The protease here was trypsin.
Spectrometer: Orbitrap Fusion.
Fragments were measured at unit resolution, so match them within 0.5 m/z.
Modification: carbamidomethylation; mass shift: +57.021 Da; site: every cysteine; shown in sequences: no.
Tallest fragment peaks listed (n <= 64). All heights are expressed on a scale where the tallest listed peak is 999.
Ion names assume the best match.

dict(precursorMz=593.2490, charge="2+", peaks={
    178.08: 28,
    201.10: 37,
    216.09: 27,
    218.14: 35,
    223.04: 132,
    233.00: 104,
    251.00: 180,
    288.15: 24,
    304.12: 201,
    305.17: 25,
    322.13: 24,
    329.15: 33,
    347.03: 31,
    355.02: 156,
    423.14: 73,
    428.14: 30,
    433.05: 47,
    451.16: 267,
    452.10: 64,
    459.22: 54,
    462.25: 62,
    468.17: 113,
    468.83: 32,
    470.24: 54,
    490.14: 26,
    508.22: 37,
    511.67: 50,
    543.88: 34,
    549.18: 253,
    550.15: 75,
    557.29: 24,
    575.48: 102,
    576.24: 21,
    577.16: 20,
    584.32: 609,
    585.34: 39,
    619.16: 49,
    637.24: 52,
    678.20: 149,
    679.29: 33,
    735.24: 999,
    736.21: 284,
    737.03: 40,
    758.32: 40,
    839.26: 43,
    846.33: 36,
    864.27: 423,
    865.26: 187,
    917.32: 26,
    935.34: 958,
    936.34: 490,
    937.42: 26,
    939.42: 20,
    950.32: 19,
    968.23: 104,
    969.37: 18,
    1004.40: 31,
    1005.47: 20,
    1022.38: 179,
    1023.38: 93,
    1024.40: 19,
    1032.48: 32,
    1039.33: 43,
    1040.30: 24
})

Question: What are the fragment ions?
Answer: y2 = 218.14 | y3 = 347.03 | y4 = 462.25 | y5 = 549.18 | y6 = 678.20 | y7 = 735.24 | y8 = 864.27 | y9 = 935.34 | y9++ = 468.17 | y10 = 1022.38 | y10++ = 511.67 | b2 = 251.00 | b3 = 322.13 | b4 = 451.16 | b5 = 508.22 | b6 = 637.24 | b8 = 839.26 | b9 = 968.23 | b10 = 1039.33 | y2-NH3 = 201.10 | y3-H2O = 329.15 | y8-H2O = 846.33 | y9-H2O = 917.32 | y10-H2O = 1004.40 | b2-H2O = 233.00 | b3-H2O = 304.12 | b4-H2O = 433.05 | b5-H2O = 490.14 | b6-H2O = 619.16 | b9-H2O = 950.32 | a2 = 223.04 | a4 = 423.14 | precursor-H2O++ = 584.32 | b4 iso1 = 452.10 | y5 iso1 = 550.15 | y6 iso1 = 679.29 | y7 iso1 = 736.21 | y8 iso1 = 865.26 | y9 iso1 = 936.34 | b9 iso1 = 969.37 | y10 iso1 = 1023.38 | b10 iso1 = 1040.30

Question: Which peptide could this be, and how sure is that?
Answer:
1) YSAEGESDEAK (prob. 99%)

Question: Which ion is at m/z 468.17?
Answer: Ion: y9++. m/z: 468.17. Corresponds to the last 9 residues (AEGESDEAK), charge 2+.

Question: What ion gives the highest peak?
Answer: The identity of the m/z 735.24 peak is y7: the last 7 residues (GESDEAK), charge 1+.

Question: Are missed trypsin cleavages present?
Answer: None were missed.

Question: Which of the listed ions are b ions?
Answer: b2, b3, b4, b5, b6, b8, b9 and b10.